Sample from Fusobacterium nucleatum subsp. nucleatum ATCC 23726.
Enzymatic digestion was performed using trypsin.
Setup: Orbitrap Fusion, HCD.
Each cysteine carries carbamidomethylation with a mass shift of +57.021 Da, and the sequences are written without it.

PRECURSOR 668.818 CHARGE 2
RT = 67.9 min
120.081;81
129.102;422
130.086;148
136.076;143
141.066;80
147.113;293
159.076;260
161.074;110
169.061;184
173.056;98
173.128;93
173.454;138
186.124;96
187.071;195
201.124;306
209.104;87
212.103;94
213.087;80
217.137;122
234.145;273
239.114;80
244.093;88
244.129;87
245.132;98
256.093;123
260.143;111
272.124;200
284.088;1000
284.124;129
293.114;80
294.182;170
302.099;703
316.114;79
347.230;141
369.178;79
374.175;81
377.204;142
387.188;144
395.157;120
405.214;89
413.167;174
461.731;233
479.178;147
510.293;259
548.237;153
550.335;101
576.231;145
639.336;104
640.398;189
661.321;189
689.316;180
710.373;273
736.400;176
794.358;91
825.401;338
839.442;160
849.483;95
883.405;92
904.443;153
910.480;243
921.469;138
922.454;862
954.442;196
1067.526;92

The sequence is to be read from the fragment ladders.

The precursor has m/z 668.818 and charge 2+, which gives a neutral mass of 1335.621 Da.

y series | from C-terminus | start H2O + H+ (19.018):
y1 147.113: +128.095 = K
y2 234.145: +87.032 = S
y3 347.230: +113.085 = L/I
y4 510.293: +163.063 = Y
y5 639.336: +129.043 = E
y6 710.373: +71.037 = A
y7 825.401: +115.028 = maybe D
y8 922.454: +97.053 = P
Difference between MH+ and the last y ion: 414.17 = a gap that this step does not resolve

Starting from a proton (1.007), the b series reads from the N-terminus:
b ion 187.071: +186.064 = a gap (could be W, or A + D, or E + G, in either order)
b ion 302.099: +115.028 = D

From b 302.099, y 922.454 and the neutral mass: 113.08 = L/I

These singly charged ions give only part of the sequence: <gap 186.064>DLP<gap 115.028>AEYLSK. L stands for leucine or isoleucine, which have the same mass.

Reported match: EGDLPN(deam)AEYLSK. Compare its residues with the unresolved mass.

186.064: EG, 186.064 by calculation
115.028: N(deam), 115.027 by calculation
The whole peptide comes to 1335.619 Da, against 1335.621 measured.

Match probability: 0.99
Fragment annotation: 284.09 (b3-H2O), 922.45 (y8), 302.10 (b3), 129.10 (y1-H2O), 825.40 (y7), 201.12 (internal-LS), 147.11 (y1), 710.37 (y6), 234.15 (y2), 159.08 (a2), 510.29 (y4), 461.73 (y8^2), 187.07 (b2), 169.06 (b2-H2O), 689.32 (internal-PN(deam)AEYL), 413.17 (internal-PN(deam)AE), 904.44 (y8-H2O), 130.09 (y1-NH3), 479.18 (internal-N(deam)AEY), 576.23 (internal-PN(deam)AEY), 136.08 (imm(Y)), 347.23 (y3), 284.12 (internal-PN(deam)A), 639.34 (y5), 173.06 (internal-GD), 173.13 (internal-LS-CO), 213.09 (internal-PN(deam)), 293.11 (internal-EY), 316.11 (internal-N(deam)AE)